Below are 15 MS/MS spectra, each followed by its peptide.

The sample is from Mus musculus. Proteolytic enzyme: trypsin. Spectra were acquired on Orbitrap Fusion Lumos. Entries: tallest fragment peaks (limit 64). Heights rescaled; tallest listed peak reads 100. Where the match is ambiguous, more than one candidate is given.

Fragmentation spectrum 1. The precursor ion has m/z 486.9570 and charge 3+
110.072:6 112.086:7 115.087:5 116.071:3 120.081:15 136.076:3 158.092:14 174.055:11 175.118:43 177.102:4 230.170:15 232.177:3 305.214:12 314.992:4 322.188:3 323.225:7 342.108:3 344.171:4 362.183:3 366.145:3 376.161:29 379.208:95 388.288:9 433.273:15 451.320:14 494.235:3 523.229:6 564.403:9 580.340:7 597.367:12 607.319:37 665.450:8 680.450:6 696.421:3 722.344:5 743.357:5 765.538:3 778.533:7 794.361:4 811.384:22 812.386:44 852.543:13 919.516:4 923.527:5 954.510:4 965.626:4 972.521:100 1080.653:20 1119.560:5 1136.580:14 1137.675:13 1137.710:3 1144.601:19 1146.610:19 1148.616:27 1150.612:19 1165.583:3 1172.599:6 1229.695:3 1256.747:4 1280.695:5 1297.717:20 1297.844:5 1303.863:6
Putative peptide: [TMTpro]-K[TMTpro]DLDGFR, secure, 99%
Formula: C53[13C]14H109N13[15N]4O18 | Neutral mass: 1457.849 Da
Peak annotations: 175.12: y1 | 322.19: y2 | 379.21: y3 | 494.24: y4 | 607.32: y5 | 722.34: y6 | 852.54: b2 | 965.63: b3 | 1080.65: b4 | 1137.68: b5 | 158.09: y1-NH3 | 362.18: y3-NH3 | 112.09: imm R-NH3 | 120.08: imm F | 305.21: whole tag

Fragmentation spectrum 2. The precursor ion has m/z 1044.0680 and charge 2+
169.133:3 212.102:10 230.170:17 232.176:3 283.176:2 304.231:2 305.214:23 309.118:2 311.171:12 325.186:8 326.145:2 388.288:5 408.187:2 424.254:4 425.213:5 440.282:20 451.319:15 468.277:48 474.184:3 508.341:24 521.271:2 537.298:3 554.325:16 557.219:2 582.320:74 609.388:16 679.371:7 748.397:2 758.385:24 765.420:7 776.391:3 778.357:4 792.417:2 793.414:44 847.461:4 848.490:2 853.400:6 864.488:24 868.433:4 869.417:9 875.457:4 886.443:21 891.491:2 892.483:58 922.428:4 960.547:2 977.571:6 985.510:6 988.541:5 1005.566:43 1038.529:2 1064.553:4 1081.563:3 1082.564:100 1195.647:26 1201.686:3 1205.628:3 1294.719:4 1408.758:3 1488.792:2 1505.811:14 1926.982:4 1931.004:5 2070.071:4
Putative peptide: [+304.2071]-YNPNVLPVQC[+45.9877]TGK[+304.2071], probable, 90%
Neutral mass: 2086.121 Da
Peak annotations: 451.32: y1 | 508.34: y2 | 609.39: y3 | 758.39: y4 | 886.44: y5 | 985.51: y6 | 1082.56: y7 | 1195.65: y8 | 1294.72: y9 | 1408.76: y10 | 1505.81: y11 | 468.28: b1 | 582.32: b2 | 679.37: b3 | 793.41: b4 | 892.48: b5 | 1005.57: b6 | 1201.69: b8 | 868.43: y5-H2O | 869.42: y5-NH3 | 1064.55: y7-H2O | 1488.79: y11-NH3 | 776.39: b4-NH3 | 875.46: b5-NH3 | 988.54: b6-NH3 | 440.28: a1 | 554.33: a2 | 765.42: a4 | 864.49: a5 | 977.57: a6 | 212.10: NP internal | 311.17: PNV internal | 325.19: PVQ internal | 326.15: NPN internal | 424.25: PNVL internal | 425.21: NPNV internal | 474.18: PVQC[+45.9877] internal | 305.21: whole tag

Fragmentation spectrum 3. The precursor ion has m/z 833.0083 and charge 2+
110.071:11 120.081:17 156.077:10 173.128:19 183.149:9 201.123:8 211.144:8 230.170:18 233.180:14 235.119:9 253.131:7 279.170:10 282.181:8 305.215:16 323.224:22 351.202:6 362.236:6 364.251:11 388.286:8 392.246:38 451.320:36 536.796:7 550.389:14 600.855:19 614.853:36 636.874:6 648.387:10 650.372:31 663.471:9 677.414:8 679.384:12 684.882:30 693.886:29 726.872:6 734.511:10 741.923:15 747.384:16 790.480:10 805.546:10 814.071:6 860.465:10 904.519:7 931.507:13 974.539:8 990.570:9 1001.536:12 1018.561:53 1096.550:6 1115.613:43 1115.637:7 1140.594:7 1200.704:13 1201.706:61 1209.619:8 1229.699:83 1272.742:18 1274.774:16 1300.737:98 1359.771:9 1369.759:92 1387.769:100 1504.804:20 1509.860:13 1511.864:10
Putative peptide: [TMTpro]-SPEELAALVK[TMTpro], probable, 90%
Formula: C63[13C]14H131N13[15N]4O22 | Neutral mass: 1664.002 Da
Peak annotations: 451.32: y1 | 550.39: y2 | 663.47: y3 | 734.51: y4 | 805.55: y5 | 392.25: b1 | 747.38: b4 | 860.47: b5 | 931.51: b6 | 1115.64: b8 | 364.25: a1 | 305.22: whole tag

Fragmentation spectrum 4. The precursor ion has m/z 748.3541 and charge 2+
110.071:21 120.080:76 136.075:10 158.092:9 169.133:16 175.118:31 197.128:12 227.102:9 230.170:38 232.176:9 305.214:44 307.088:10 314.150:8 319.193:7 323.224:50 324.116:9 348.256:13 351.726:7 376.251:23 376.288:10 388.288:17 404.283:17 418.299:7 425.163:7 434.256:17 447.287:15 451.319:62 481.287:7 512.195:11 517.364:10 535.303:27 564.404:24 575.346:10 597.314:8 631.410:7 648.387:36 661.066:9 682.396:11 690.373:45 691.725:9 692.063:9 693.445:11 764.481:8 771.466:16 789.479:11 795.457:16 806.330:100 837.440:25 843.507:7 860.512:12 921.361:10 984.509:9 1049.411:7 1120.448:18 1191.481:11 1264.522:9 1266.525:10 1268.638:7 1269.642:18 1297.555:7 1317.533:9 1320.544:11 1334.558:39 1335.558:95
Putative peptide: [+304.2071]-AAQDFFSTC[+45.9877]R, probable, 90%
Neutral mass: 1494.694 Da
Peak annotations: 175.12: y1 | 324.12: y2 | 425.16: y3 | 512.20: y4 | 806.33: y6 | 921.36: y7 | 1049.41: y8 | 1120.45: y9 | 376.25: b1 | 447.29: b2 | 575.35: b3 | 690.37: b4 | 837.44: b5 | 984.51: b6 | 158.09: y1-NH3 | 307.09: y2-NH3 | 348.26: a1 | 120.08: imm F | 305.21: whole tag

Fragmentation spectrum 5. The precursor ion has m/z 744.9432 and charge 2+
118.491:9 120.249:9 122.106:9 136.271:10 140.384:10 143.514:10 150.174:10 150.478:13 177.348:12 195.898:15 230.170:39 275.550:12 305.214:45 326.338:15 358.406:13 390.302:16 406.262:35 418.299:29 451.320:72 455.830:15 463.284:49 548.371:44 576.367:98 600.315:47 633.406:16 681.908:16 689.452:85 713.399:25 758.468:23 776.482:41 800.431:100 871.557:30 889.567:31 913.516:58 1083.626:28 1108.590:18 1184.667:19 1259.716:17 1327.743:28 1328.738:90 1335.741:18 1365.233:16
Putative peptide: [+304.2071]-TGIISLC[+45.9877]K[+304.2071], probable, 90%
Neutral mass: 1487.872 Da
Peak annotations: 451.32: y1 | 600.32: y2 | 713.40: y3 | 800.43: y4 | 913.52: y5 | 1083.63: y7 | 406.26: b1 | 463.28: b2 | 576.37: b3 | 689.45: b4 | 776.48: b5 | 889.57: b6 | 758.47: b5-H2O | 871.56: b6-H2O | 548.37: a3 | 305.21: whole tag

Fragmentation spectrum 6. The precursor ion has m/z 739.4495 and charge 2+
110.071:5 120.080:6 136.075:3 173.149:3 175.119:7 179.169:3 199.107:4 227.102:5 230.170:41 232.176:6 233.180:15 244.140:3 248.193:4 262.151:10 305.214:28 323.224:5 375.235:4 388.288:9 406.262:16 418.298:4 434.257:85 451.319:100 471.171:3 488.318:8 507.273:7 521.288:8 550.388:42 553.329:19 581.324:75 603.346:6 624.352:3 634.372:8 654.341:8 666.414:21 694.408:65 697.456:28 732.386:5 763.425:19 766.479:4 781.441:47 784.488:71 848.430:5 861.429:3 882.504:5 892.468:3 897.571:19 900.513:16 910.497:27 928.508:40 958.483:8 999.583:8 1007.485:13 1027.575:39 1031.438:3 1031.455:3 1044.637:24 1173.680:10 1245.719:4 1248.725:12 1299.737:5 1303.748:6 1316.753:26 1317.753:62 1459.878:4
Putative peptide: [TMTpro]-EFISFVK[TMTpro], secure, 99%
Formula: C59[13C]14H114N10[15N]4O17 | Neutral mass: 1476.884 Da
Peak annotations: 451.32: y1 | 550.39: y2 | 697.46: y3 | 784.49: y4 | 897.57: y5 | 1044.64: y6 | 434.26: b1 | 581.32: b2 | 694.41: b3 | 781.44: b4 | 928.51: b5 | 1027.58: b6 | 766.48: y4-H2O | 763.43: b4-H2O | 910.50: b5-H2O | 406.26: a1 | 553.33: a2 | 666.41: a3 | 900.51: a5 | 999.58: a6 | 120.08: imm F | 305.21: whole tag

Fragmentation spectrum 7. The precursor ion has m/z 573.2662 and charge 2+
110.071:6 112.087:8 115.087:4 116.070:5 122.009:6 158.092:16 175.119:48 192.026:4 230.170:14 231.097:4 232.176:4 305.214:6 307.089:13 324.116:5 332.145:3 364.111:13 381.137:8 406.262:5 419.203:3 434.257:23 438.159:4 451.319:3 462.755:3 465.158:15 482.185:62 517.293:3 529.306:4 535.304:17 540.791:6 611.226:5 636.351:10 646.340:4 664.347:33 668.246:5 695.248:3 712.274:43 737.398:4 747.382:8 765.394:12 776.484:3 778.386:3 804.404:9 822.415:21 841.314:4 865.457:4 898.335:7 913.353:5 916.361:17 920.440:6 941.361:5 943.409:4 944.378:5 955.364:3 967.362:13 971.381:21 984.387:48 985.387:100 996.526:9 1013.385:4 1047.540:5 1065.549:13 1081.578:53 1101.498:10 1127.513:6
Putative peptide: [+304.2071]-ETETGC[+45.9877]R, probable, 90%
Neutral mass: 1144.518 Da
Peak annotations: 175.12: y1 | 324.12: y2 | 381.14: y3 | 482.19: y4 | 611.23: y5 | 712.27: y6 | 434.26: b1 | 535.30: b2 | 664.35: b3 | 765.39: b4 | 822.42: b5 | 158.09: y1-NH3 | 307.09: y2-NH3 | 364.11: y3-NH3 | 465.16: y4-NH3 | 695.25: y6-NH3 | 517.29: b2-H2O | 646.34: b3-H2O | 747.38: b4-H2O | 804.40: b5-H2O | 406.26: a1 | 636.35: a3 | 737.40: a4 | 231.10: TE internal | 332.15: TET internal | 112.09: imm R-NH3 | 305.21: whole tag

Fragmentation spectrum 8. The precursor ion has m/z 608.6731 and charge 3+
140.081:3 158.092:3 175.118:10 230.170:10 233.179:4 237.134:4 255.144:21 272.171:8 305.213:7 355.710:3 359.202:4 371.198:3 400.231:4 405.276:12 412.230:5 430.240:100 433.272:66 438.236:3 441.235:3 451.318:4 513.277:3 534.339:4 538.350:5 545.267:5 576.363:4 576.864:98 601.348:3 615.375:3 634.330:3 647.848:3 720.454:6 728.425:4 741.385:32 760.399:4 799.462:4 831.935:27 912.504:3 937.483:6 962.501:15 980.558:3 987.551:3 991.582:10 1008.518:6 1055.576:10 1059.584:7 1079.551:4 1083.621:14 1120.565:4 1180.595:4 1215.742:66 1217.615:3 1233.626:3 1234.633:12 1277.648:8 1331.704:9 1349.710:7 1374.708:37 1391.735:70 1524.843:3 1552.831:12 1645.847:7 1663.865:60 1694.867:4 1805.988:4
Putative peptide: [TMTpro]-QPPTAAGRPVDASPR, secure, 99%
Formula: C72[13C]7H131N23[15N]2O24 | Neutral mass: 1822.997 Da
Peak annotations: 175.12: y1 | 272.17: y2 | 359.20: y3 | 430.24: y4 | 545.27: y5 | 741.39: y7 | 371.20: y7++ | 513.28: y10++ | 647.85: y13++ | 1391.74: y14 | 433.27: b1 | 728.43: b4 | 799.46: b5 | 1083.62: b8 | 1552.83: b13 | 158.09: y1-NH3 | 255.14: y2-NH3 | 412.23: y4-H2O | 937.48: y9-NH3 | 1008.52: y10-NH3 | 1079.55: y11-NH3 | 1180.60: y12-NH3 | 1277.65: y13-NH3 | 1374.71: y14-NH3 | 405.28: a1 | 1524.84: a13 | 912.50: prec++ | 438.24: PPTAA internal | 305.21: whole tag

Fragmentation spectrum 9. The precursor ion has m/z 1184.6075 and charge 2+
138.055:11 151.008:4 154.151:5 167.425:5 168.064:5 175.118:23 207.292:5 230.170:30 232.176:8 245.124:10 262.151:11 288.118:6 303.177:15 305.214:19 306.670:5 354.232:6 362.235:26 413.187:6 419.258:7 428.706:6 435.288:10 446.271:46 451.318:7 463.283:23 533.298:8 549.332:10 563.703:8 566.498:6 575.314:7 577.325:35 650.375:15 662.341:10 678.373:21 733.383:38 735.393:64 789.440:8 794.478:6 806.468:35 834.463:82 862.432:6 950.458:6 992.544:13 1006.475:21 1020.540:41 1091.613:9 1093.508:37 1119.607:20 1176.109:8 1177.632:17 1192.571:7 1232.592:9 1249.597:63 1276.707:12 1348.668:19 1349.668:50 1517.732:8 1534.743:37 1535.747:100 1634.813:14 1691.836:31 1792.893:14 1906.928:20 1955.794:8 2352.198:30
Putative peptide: [TMTpro]-GTNTGVWVGVSGSEASEALSR, secure, 99%
Formula: C94[13C]7H163N27[15N]2O36 | Neutral mass: 2367.200 Da
Peak annotations: 175.12: y1 | 262.15: y2 | 446.27: y4 | 575.31: y5 | 662.34: y6 | 733.38: y7 | 862.43: y8 | 1006.48: y10 | 1093.51: y11 | 1192.57: y12 | 1249.60: y13 | 1348.67: y14 | 1534.74: y15 | 362.24: b1 | 463.28: b2 | 577.33: b3 | 678.37: b4 | 735.39: b5 | 834.46: b6 | 1020.54: b7 | 1119.61: b8 | 245.12: y2-NH3 | 1517.73: y15-NH3 | 435.29: a2 | 549.33: a3 | 650.38: a4 | 806.47: a6 | 992.54: a7 | 1091.61: a8 | 288.12: SEA internal | 305.21: whole tag

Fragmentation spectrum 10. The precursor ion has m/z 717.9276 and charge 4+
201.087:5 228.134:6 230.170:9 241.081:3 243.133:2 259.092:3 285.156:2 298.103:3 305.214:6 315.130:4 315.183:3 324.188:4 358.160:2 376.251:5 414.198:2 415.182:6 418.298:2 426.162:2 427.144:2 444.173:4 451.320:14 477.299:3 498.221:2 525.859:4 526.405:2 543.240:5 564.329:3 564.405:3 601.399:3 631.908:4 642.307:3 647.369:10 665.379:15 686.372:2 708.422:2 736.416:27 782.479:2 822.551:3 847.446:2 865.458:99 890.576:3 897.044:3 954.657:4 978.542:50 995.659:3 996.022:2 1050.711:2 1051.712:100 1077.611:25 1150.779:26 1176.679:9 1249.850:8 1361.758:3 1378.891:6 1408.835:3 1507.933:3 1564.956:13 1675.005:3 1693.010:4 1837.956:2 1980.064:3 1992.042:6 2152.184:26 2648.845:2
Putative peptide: [TMTpro]-ATSTAELVVQGEEVVPAK[TMTpro]K[TMTpro], secure, 99%
Formula: C109[13C]21H221N25[15N]6O39 | Neutral mass: 2867.681 Da
Peak annotations: 451.32: y1 | 954.66: y3 | 1051.71: y4 | 1150.78: y5 | 1249.85: y6 | 1378.89: y7 | 1507.93: y8 | 1564.96: y9 | 1693.01: y10 | 376.25: b1 | 477.30: b2 | 564.33: b3 | 665.38: b4 | 736.42: b5 | 865.46: b6 | 978.54: b7 | 1077.61: b8 | 1176.68: b9 | 1361.76: b11 | 1675.01: y10-H2O | 647.37: b4-H2O | 847.45: b6-H2O | 708.42: a5 | 201.09: AE internal | 228.13: VQ internal | 241.08: EE-H2O internal | 243.13: EL internal | 259.09: EE internal | 285.16: VQG internal | 315.13: QGE internal | 358.16: EEV internal | 414.20: VQGE internal | 415.18: GEEV internal | 444.17: QGEE internal | 601.40: PAK[TMTpro] internal | 305.21: whole tag

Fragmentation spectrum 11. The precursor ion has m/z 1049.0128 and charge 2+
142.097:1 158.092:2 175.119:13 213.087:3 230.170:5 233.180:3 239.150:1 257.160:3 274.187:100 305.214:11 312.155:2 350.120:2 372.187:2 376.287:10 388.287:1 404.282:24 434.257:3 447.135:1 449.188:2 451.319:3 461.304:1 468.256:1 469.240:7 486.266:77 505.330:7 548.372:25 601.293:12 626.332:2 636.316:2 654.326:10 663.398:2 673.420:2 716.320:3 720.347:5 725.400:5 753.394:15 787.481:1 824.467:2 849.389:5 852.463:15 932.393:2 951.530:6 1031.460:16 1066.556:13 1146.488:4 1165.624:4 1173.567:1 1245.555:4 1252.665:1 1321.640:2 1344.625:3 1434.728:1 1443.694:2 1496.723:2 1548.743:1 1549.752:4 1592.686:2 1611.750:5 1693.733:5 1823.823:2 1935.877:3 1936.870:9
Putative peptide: [+304.2071]-VTC[+45.9877]VVVDVSEDDPDVR, probable, 90%
Neutral mass: 2096.011 Da
Peak annotations: 175.12: y1 | 274.19: y2 | 486.27: y4 | 601.29: y5 | 716.32: y6 | 932.39: y8 | 1031.46: y9 | 1146.49: y10 | 1245.56: y11 | 1344.63: y12 | 1443.69: y13 | 1592.69: y14 | 1693.73: y15 | 404.28: b1 | 505.33: b2 | 654.33: b3 | 753.39: b4 | 852.46: b5 | 951.53: b6 | 1066.56: b7 | 1165.62: b8 | 1252.67: b9 | 1496.72: b11 | 1611.75: b12 | 1823.82: b14 | 158.09: y1-NH3 | 257.16: y2-NH3 | 372.19: y3-NH3 | 468.26: y4-H2O | 469.24: y4-NH3 | 636.32: b3-H2O | 376.29: a1 | 626.33: a3 | 725.40: a4 | 824.47: a5 | 213.09: DP internal | 312.16: PDV internal | 350.12: TC[+45.9877]V internal | 447.14: SEDD internal | 449.19: TC[+45.9877]VV internal | 305.21: whole tag

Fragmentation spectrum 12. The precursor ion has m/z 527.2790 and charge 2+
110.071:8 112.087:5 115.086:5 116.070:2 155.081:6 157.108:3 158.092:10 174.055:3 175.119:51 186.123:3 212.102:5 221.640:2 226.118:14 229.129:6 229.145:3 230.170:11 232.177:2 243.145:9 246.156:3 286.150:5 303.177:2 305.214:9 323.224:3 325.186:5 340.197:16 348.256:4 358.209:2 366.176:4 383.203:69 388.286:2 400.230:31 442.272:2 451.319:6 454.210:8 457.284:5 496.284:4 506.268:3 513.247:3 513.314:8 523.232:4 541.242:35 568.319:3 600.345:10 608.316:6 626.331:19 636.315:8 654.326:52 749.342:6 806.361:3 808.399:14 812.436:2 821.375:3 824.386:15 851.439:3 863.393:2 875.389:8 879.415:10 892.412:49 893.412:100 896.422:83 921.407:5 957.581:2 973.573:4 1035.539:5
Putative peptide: [+304.2071]-C[+45.9877]SLPGAR, probable, 90%
Neutral mass: 1052.543 Da
Peak annotations: 175.12: y1 | 246.16: y2 | 303.18: y3 | 400.23: y4 | 513.31: y5 | 600.35: y6 | 454.21: b1 | 541.24: b2 | 654.33: b3 | 808.40: b5 | 157.11: y1-H2O | 158.09: y1-NH3 | 229.13: y2-NH3 | 286.15: y3-NH3 | 383.20: y4-NH3 | 496.28: y5-NH3 | 523.23: b2-H2O | 636.32: b3-H2O | 513.25: a2 | 626.33: a3 | 155.08: PG internal | 226.12: PGA internal | 112.09: imm R-NH3 | 305.21: whole tag

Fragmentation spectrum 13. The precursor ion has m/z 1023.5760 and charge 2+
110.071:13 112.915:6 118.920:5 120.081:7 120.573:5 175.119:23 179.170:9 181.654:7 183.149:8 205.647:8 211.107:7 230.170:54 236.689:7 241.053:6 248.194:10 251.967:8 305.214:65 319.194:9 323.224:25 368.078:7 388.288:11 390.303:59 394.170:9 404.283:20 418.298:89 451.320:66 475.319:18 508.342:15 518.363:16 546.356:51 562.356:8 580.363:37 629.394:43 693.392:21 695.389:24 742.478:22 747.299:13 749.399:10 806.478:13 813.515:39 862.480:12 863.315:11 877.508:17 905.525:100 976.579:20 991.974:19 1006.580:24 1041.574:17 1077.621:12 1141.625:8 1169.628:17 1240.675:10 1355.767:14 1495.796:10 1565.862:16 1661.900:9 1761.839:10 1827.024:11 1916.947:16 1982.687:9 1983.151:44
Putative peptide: [TMTpro]-IGAM[Oxidation]LAYTPLDEK[TMTpro], secure, 99%
Formula: C80[13C]14H154N16[15N]4O27S | Neutral mass: 2045.137 Da
Peak annotations: 451.32: y1 | 580.36: y2 | 695.39: y3 | 905.53: y5 | 1006.58: y6 | 1169.63: y7 | 1240.68: y8 | 418.30: b1 | 475.32: b2 | 546.36: b3 | 693.39: b4 | 806.48: b5 | 877.51: b6 | 1141.63: b8 | 562.36: y2-H2O | 629.39: b4-CH4SO | 742.48: b5-CH4SO | 813.52: b6-CH4SO | 976.58: b7-CH4SO | 1077.62: b8-CH4SO | 390.30: a1 | 518.36: a3 | 305.21: whole tag

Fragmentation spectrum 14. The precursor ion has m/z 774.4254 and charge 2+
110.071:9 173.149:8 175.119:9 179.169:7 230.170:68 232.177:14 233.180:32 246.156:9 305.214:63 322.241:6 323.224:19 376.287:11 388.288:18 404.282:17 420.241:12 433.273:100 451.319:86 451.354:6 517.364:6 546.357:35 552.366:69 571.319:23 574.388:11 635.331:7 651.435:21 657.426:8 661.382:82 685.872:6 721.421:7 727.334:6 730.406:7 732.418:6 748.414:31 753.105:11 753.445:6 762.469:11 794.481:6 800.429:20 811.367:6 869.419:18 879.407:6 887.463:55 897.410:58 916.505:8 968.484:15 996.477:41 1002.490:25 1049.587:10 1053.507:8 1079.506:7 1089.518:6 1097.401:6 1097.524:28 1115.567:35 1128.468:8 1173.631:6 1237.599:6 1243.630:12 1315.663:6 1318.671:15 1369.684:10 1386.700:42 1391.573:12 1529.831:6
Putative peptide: [+304.2071]-QLDSC[+45.9877]VTK[+304.2071], probable, 90%
Neutral mass: 1546.836 Da
Peak annotations: 451.32: y1 | 552.37: y2 | 651.44: y3 | 800.43: y4 | 887.46: y5 | 1002.49: y6 | 1115.57: y7 | 433.27: b1 | 546.36: b2 | 661.38: b3 | 748.41: b4 | 897.41: b5 | 996.48: b6 | 1097.52: b7 | 730.41: b4-H2O | 879.41: b5-H2O | 1079.51: b7-H2O | 869.42: a5 | 968.48: a6 | 305.21: whole tag

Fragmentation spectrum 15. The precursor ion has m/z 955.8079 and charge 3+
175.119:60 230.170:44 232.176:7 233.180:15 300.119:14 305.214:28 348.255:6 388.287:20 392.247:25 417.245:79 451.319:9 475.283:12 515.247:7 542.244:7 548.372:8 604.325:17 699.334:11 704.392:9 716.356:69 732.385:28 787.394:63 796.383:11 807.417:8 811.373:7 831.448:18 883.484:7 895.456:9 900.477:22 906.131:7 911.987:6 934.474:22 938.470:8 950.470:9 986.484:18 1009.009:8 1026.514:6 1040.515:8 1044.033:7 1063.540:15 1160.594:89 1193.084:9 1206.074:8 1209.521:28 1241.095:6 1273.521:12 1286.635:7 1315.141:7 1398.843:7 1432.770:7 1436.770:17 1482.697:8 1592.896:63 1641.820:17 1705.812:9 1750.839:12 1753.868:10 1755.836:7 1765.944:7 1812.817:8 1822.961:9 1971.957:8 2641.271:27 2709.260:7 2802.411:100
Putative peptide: [+304.2071]-SM[+15.9949]EQVC[+45.9877]GGDK[+304.2071]PYIAPSDLER, probable, 90%
Neutral mass: 2864.402 Da
Peak annotations: 175.12: y1 | 417.25: y3 | 716.36: y6 | 787.39: y7 | 900.48: y8 | 1063.54: y9 | 1160.59: y10 | 1592.90: y11 | 392.25: b1 | 796.38: b4 | 895.46: b5 | 1273.52: b9 | 1705.81: b10 | 515.25: y4-NH3 | 699.33: y6-NH3 | 1026.51: y16-H2O++ | 475.28: b2-CH4SO | 604.33: b3-CH4SO | 732.39: b4-CH4SO | 831.45: b5-CH4SO | 1209.52: b9-CH4SO | 1641.82: b10-CH4SO | 934.47: prec-CH4SO+++ | 300.12: PSD internal | 542.24: PSDLE internal | 305.21: whole tag